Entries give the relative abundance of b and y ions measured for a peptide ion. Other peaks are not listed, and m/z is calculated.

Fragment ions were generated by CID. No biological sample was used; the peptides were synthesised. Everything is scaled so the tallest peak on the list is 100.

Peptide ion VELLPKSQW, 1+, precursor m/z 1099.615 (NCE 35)
645.336 -- 100 (y5)
895.525 -- 27 (b8)
767.466 -- 12 (b7)
871.504 -- 11 (y7)
758.420 -- 9 (y6)
548.283 -- 3 (y4)
680.434 -- 2 (b6)
342.202 -- 1 (b3)
420.188 -- 1 (y3)
455.286 -- 1 (b4)

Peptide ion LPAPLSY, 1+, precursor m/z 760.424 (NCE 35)
479.250 -- 100 (y4)
550.287 -- 23 (y5)
647.340 -- 19 (y6)
579.350 -- 16 (b6)
492.318 -- 14 (b5)
379.234 -- 10 (b4)
269.113 -- 7 (y2)
282.181 -- 5 (b3)
382.197 -- 2 (y3)

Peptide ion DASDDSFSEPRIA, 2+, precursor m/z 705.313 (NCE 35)
456.293 -- 100 (y4)
660.789 -- 25 (b12^2)
954.332 -- 25 (b9)
672.367 -- 22 (y6)
612.281 -- 14 (y11^2)
585.336 -- 13 (y5)
825.290 -- 9 (b8)
591.189 -- 8 (b6)
738.258 -- 8 (b7)
819.436 -- 8 (y7)
906.468 -- 6 (y8)
504.157 -- 4 (b5)
604.247 -- 4 (b11^2)
1021.495 -- 4 (y9)
274.103 -- 2 (b3)
359.240 -- 2 (y3)
389.130 -- 2 (b4)
568.765 -- 2 (y10^2)
647.799 -- 2 (y12^2)
1051.385 -- 2 (b10)
511.251 -- 1 (y9^2)

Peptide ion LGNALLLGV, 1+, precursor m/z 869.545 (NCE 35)
695.445 -- 100 (b7)
582.361 -- 76 (b6)
752.466 -- 72 (b8)
469.277 -- 24 (b5)
514.360 -- 4 (y5)
585.397 -- 4 (y6)